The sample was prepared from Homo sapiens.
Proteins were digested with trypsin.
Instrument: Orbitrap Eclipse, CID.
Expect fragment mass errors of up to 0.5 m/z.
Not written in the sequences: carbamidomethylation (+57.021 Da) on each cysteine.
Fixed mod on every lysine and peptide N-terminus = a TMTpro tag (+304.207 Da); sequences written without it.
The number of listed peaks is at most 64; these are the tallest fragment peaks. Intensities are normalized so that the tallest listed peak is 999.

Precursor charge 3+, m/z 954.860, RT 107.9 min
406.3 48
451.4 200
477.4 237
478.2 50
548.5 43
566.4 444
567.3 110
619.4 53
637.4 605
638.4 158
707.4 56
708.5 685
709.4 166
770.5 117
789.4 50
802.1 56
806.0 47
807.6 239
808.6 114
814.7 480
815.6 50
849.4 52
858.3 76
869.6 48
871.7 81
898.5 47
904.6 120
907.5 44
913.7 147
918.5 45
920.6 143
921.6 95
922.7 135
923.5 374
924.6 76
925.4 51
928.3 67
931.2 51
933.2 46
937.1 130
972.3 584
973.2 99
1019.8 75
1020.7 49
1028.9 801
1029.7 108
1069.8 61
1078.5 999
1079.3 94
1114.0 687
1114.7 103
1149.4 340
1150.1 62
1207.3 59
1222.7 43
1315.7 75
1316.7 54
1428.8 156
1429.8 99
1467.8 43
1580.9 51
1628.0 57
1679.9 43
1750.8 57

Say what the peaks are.
y1+	451.4
y2+	566.4
y3+	637.4
y4+	708.5
y5+	807.6
y6+	920.6
b1+	406.3
b2+	477.4
b5+	770.5
b6+	871.7
b10+	1315.7
b11+	1428.8
b13+	1628.0
b13++	814.7
b15++	922.7
b16++	972.3
b17++	1028.9
b18++	1078.5
b19++	1114.0
b20++	1149.4
y2-H2O+	548.5
y3-H2O+	619.4
b15-H2O++	913.7
b2+ iso1	478.2
y2+ iso1	567.3
y3+ iso1	638.4
y4+ iso1	709.4
y5+ iso1	808.6
y6+ iso1	921.6
b10+ iso1	1316.7
b11+ iso1	1429.8

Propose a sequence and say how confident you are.
TAPPVTNNSEIQASEVLVAADK - 99%

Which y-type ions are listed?
y1, y2, y3, y4, y5 and y6.

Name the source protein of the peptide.
Msx2-interacting protein (SPEN, Q96T58), residues 2586 to 2607.

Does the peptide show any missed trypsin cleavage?
It has none.

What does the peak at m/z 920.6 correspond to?
m/z 920.6 is due to y6+, that is, the last 6 residues (LVAADK), charge 1+.